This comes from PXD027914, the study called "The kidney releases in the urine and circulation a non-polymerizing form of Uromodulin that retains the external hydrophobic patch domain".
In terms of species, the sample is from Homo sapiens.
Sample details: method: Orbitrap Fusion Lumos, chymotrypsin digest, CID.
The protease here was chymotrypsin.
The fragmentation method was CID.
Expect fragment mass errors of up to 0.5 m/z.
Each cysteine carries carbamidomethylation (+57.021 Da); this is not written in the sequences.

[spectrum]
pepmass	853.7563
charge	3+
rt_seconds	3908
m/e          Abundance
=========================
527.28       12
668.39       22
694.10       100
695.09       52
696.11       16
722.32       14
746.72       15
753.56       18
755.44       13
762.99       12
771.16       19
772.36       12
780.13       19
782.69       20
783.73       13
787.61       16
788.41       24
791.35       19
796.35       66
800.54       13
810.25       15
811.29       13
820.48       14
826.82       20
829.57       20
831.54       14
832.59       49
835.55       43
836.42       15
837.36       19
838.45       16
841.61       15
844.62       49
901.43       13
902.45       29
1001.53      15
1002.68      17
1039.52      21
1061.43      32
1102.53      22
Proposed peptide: ALDQKMRPSTDTITVM[Oxidation]VENSHGL (confidence 0.90)
Mods: oxidation on M16; Chemical formula: C106H179N31O38S2; Mass error: +0.1 ppm; Share of listed intensity explained: 19%; Bond coverage: 7 of 22; Residues the ladder does not order: A1-K5, M6-I13, V17-E18, N19-H21, G22-L23
Peaks accounted for: y5 527.28 | y7 755.44 | y8 902.45 | y9 1001.53 | y10 1102.53 | y18(2+) 1002.68 | b14(2+) 780.13 | b15(2+) 829.57 | b21(3+) 791.35 | y15(2+) or b22(3+) 810.25